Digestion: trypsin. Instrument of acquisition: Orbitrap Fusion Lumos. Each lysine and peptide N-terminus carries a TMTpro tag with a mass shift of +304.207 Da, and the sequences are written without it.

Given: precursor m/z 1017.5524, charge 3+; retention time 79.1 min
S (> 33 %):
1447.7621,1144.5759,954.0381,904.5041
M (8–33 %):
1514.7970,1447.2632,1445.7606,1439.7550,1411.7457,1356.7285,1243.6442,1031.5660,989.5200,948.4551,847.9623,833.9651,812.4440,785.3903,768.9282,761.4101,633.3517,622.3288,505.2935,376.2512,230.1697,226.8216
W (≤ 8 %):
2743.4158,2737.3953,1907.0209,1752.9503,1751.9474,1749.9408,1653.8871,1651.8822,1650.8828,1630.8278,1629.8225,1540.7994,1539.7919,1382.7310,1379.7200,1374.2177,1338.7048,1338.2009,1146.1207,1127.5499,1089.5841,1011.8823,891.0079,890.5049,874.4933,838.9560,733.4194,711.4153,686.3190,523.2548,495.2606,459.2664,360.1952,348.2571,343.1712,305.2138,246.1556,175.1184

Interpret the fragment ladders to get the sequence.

With m/z 1017.5524 and charge 3+, the precursor has a neutral mass of 3049.635 Da.

y series, C-terminal residue first, counted from water plus a proton (19.018):
y1 175.1184: +156.1006 = R
y2 246.1556: +71.0372 = A
y3 360.1952: +114.0396 = N
y4 459.2664: +99.0712 = V
y5 622.3288: +163.0624 = Y
y6 785.3903: +163.0615 = Y
y7 948.4551: +163.0648 = Y
y9 1144.5759: +196.1208 = possibly P + V (order not shown)
y10 1243.6442: +99.0683 = V
y11 1356.7285: +113.0843 = L/I
y13 1514.7970: +158.0685 = possibly A + S, or G + T (order not shown)
y14 1629.8225: +115.0255 = D
What remains between the final y ion and the whole peptide (MH+)? 1420.82 = a gap (residues unknown)

In the b series, reading runs from the N-terminus and begins at a proton (1.007):
b1 376.2512: +375.2439 = A with the terminal +304.21
b2 505.2935: +129.0423 = E
b3 633.3517: +128.0582 = Q
b4 761.4101: +128.0584 = Q
b5 874.4933: +113.0832 = L/I
b6 989.5200: +115.0267 = D

Across the two ladders, b 989.5200 to the complement of y 1629.8225: 432.31 = K(+304.21)

The steps fix AEQQLDKD{158.0685}LV{196.1208}YYYVNAR, where a mass stands for residues that they leave open. Leu and Ile weigh the same, so both are written L.

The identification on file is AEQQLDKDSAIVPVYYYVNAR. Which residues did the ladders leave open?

158.0685 Da is SA, whose residues add up to 158.069.
196.1208 Da is PV, whose residues add up to 196.121.
Whole peptide: calculated 3049.637 Da, measured 3049.635.

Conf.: 99%
Identified fragments: y1 = 175.1184, y2 = 246.1556, tag ion = 305.2138, y3-17 = 343.1712, a1 = 348.2571, y3 = 360.1952, b1 = 376.2512, y4 = 459.2664, b2 = 505.2935, int(PVYY) = 523.2548, y5 = 622.3288, b3 = 633.3517, int(PVYYY) = 686.3190, b7^2 = 711.4153, a4 = 733.4194, b4 = 761.4101, b8^2 = 768.9282, y6 = 785.3903, b9^2 = 812.4440, b10-18^2 = 838.9560, b10^2 = 847.9623, b5 = 874.4933, b11^2 = 904.5041, y7 = 948.4551, b12^2 = 954.0381, b6 = 989.5200, precursor-17^3 = 1011.8823, y15^2 = 1031.5660, y9-17 = 1127.5499, y9 = 1144.5759, y10 = 1243.6442, y20^2 = 1338.2009, y20^2 M+1 = 1338.7048, y11 = 1356.7285, y13 = 1514.7970, y14 = 1629.8225, y14 M+1 = 1630.8278